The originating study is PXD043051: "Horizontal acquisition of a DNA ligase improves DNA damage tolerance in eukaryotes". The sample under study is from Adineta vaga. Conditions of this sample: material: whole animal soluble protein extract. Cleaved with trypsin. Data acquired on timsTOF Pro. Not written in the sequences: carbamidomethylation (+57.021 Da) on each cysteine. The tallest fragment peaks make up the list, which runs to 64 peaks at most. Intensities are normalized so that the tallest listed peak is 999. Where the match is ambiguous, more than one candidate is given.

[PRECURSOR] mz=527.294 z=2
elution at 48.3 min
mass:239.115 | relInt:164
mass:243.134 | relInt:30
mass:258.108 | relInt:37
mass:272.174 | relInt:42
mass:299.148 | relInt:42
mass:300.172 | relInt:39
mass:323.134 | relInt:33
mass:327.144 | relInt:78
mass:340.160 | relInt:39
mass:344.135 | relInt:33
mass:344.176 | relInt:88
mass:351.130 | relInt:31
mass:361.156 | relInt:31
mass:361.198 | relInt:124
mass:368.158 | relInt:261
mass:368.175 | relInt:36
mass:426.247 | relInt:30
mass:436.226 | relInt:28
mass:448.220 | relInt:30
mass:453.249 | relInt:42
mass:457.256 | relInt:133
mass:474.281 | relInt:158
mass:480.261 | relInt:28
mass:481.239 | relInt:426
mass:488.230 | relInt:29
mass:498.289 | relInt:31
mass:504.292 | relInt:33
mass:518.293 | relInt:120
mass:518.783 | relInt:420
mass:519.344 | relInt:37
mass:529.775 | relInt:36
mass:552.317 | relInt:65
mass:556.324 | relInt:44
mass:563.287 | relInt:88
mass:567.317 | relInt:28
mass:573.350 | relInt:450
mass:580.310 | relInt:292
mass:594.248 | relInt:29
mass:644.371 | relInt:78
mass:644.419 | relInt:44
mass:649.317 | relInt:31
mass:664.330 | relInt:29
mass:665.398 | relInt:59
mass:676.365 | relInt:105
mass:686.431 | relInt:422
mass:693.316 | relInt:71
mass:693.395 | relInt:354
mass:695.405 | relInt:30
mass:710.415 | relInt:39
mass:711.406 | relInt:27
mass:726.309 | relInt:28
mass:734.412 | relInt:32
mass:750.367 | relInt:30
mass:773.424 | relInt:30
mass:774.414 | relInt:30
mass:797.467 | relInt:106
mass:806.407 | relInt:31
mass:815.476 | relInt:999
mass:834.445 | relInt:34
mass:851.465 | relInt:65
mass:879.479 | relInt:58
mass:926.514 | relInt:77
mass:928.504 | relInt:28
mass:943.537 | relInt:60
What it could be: unassigned